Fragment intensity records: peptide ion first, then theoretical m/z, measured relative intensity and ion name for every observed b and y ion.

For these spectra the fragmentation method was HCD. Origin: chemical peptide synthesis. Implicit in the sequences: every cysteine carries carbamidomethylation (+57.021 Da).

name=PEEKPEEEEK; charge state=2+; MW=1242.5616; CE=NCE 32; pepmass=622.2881
peak_mz	Abund	label
147.11	110	y1+
227.10	760	b2+
276.16	220	y2+
356.15	320	b3+
484.24	220	b4+
760.34	1000	y6+
888.43	250	y7+
968.42	180	b8+
1017.47	350	y8+
1146.52	210	y9+
//

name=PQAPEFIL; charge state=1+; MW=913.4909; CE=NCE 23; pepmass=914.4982
peak_mz	Abund	label
226.12	40	b2+
297.16	200	b3+
392.25	20	y3+
394.21	10	b4+
523.25	130	b5+
618.35	820	y5+
670.32	450	b6+
689.39	380	y6+
783.40	1000	b7+
817.45	20	y7+
//

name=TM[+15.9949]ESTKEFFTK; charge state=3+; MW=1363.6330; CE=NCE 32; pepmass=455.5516
peak_mz	Abund	label
147.11	820	y1+
248.16	1000	y2+
249.09	460	b2+
378.13	110	b3+
395.23	550	y3+
400.22	180	y6++
450.74	130	y7++
465.16	60	b4+
494.26	350	y8++
542.30	640	y4+
558.78	370	y9++
632.30	330	y10++
671.34	750	y5+
799.43	250	y6+
900.48	190	y7+
987.51	180	y8+
//

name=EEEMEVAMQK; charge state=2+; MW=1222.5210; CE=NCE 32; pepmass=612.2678
peak_mz	Abund	label
147.11	210	y1+
259.09	370	b2+
275.17	370	y2+
388.14	170	b3+
406.21	460	y3+
477.25	1000	y4+
576.32	680	y5+
705.36	820	y6+
836.40	480	y7+
965.44	430	y8+
//

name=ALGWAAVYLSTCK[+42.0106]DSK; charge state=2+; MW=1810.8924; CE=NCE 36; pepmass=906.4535
peak_mz	Abund	label
147.11	60	y1+
185.13	250	b2+
234.14	240	y2+
242.15	260	b3+
349.17	110	y3+
428.23	330	b4+
499.27	320	b5+
519.28	510	y4+
570.30	230	b6+
679.31	600	y5+
780.36	460	y6+
867.39	1000	y7+
980.47	570	y8+
1143.54	930	y9+
1242.60	440	y10+
1313.64	360	y11+
1384.68	210	y12+
//

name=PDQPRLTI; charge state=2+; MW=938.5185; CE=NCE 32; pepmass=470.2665
peak_mz	Abund	label
132.10	190	y1+
213.09	390	b2+
233.15	50	y2+
297.65	50	b5++
341.15	180	b3+
354.20	20	b6++
404.72	70	b7++
502.33	60	y4+
594.30	40	b5+
599.39	1000	y5+
707.38	40	b6+
727.45	720	y6+
808.43	70	b7+
842.47	990	y7+
//

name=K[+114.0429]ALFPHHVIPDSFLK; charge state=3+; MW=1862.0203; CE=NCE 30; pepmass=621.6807
peak_mz	Abund	label
147.11	390	y1+
204.14	90	y3++
260.20	260	y2+
314.18	270	b2+
353.69	50	y6++
404.73	30	b6++
407.27	60	y3+
427.27	260	b3+
459.77	110	y8++
473.26	390	b7++
494.30	510	y4+
522.79	340	b8++
528.30	730	y9++
574.33	300	b4+
579.33	280	b9++
596.83	360	y10++
609.32	50	y5+
645.35	950	y11++
671.39	40	b5+
685.37	130	b11++
706.38	1000	y6+
718.89	370	y12++
728.89	160	b12++
775.43	820	y13++
802.42	180	b13++
808.45	520	b6+
810.95	530	y14++
819.46	650	y7+
918.53	630	y8+
945.51	50	b7+
1044.57	40	b8+
1055.59	310	y9+
1157.66	130	b9+
1192.65	50	y10+
1289.70	70	y11+
//

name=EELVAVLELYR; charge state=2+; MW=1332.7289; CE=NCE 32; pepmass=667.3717
peak_mz	Abund	label
175.12	80	y1+
259.09	490	b2+
338.18	60	y2+
372.18	250	b3+
451.27	100	y3+
471.24	40	b4+
542.28	50	b5+
580.31	170	y4+
641.35	20	b6+
693.39	420	y5+
792.46	440	y6+
863.50	1000	y7+
962.57	380	y8+
1075.65	190	y9+
//

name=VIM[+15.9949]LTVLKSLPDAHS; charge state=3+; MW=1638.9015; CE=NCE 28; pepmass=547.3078
peak_mz	Abund	label
213.16	240	b2+
243.11	90	y2+
263.62	60	y5++
314.15	140	y3+
360.20	140	b3+
427.72	30	y8++
429.17	10	y4+
473.28	20	b4+
484.26	30	y9++
501.31	30	b9++
526.23	330	y5+
533.80	40	y10++
574.33	50	b5+
584.32	120	y11++
639.31	30	y6+
640.86	230	y12++
673.40	40	b6+
714.38	1000	y13++
726.34	120	y7+
770.92	200	y14++
786.48	20	b7+
854.44	50	y8+
967.52	40	y9+
1001.61	30	b9+
1066.59	20	y10+
1167.64	20	y11+
//

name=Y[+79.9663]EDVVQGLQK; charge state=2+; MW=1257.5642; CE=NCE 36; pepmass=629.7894
peak_mz	Abund	label
147.11	300	y1+
275.17	310	y2+
373.08	1000	b2+
388.26	140	y3+
445.28	820	y4+
488.11	540	b3+
573.34	450	y5+
587.17	120	b4+
672.40	910	y6+
686.24	10	b5+
771.47	290	y7+
886.50	510	y8+
1015.54	40	y9+
//

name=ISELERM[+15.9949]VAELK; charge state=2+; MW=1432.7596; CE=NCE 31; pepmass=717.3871
peak_mz	Abund	label
147.11	692	y1+
201.12	115	b2+
260.20	1000	y2+
330.17	115	b3+
389.24	115	y3+
438.22	115	b7++
460.28	192	y4+
487.75	77	b8++
523.27	77	b9++
552.81	115	y9++
587.79	115	b10++
617.33	38	y10++
660.85	192	y11++
728.39	77	b6+
862.48	38	y7+
875.43	77	b7+
974.50	192	b8+
991.52	77	y8+
1045.53	231	b9+
1174.58	1000	b10+
1287.66	308	b11+
//

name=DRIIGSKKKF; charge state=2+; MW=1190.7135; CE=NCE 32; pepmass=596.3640
peak_mz	Abund	label
166.09	10	y1+
272.14	40	b2+
294.18	400	y2+
422.28	100	y3+
449.78	390	b8++
498.30	40	b4+
513.82	1000	b9++
538.85	230	y9++
555.32	20	b5+
642.36	50	b6+
694.42	20	y6+
770.45	380	b7+
898.55	560	b8+
920.59	20	y8+
//

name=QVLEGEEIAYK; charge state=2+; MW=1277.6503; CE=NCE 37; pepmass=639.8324
peak_mz	Abund	label
147.11	651	y1+
228.13	515	b2+
310.18	939	y2+
341.22	121	b3+
381.21	1000	y3+
494.30	424	y4+
623.34	227	y5+
752.38	76	y6+
785.37	15	b7+
809.40	682	y7+
938.45	379	y8+
1051.53	364	y9+
1150.60	30	y10+
//

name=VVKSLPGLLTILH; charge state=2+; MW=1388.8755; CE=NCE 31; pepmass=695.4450
peak_mz	Abund	label
156.08	550	y1+
199.14	120	b2+
269.16	210	y2+
327.24	100	b3+
382.24	80	y3+
414.27	220	b4+
432.27	30	y8++
454.30	20	b9++
483.29	110	y4+
488.81	20	y9++
504.83	20	b10++
527.36	240	b5+
596.38	670	y5+
645.91	70	y12++
709.46	90	y6+
766.48	60	y7+
794.51	20	b8+
863.53	1000	y8+
907.60	20	b9+
976.62	110	y9+
1008.65	30	b10+
1063.65	270	y10+
1121.73	30	b11+
1191.75	110	y11+
1234.81	40	b12+
//